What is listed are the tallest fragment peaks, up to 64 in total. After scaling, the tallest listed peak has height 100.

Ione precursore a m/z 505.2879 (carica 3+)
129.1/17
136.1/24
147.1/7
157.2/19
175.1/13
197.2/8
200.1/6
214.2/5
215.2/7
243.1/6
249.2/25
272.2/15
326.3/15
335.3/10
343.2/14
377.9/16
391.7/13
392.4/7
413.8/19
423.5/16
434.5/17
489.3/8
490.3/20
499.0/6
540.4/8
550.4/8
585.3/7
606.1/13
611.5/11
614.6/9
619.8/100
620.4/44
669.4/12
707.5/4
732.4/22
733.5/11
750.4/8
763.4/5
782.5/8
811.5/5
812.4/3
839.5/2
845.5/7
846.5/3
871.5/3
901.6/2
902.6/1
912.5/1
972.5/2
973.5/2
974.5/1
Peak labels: 175.1: y1+ | 343.2: y3+ | 490.3: y4+ | 732.4: y6+ | 845.5: y7+ | 423.5: y7++ | 974.5: y8+ | 434.5: y11+++ | 214.2: b2+ | 540.4: b5+ | 669.4: b6+ | 335.3: b6++ | 782.5: b7+ | 157.2: y1-H2O+ | 197.2: b2-NH3+ | 733.5: y6+ 13C | 846.5: y7+ 13C
Best match: GRPTKEILEFPAR
Chance of being right: 99%
Lower-ranked matches: none
Elemental formula: C68H112N20O19; Monoisotopic mass: 1512.8413 Da; Explained intensity: 32%; Bond coverage: 7 of 12; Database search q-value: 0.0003; Precursor neutral mass: 1512.842 Da

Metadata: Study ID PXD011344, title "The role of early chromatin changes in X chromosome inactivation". The sample originates from Mus musculus. Sample conditions: strain: TX1072 female embryonic stem cell line or derived clone; material: embryonic stem cell nuclear extract; extract: anti-FLAG immunoprecipitation, on-bead digest. The digesting enzyme was trypsin. Which instrument and fragmentation? Orbitrap Fusion and HCD. The fragment scans are low resolution (about ±0.5 m/z).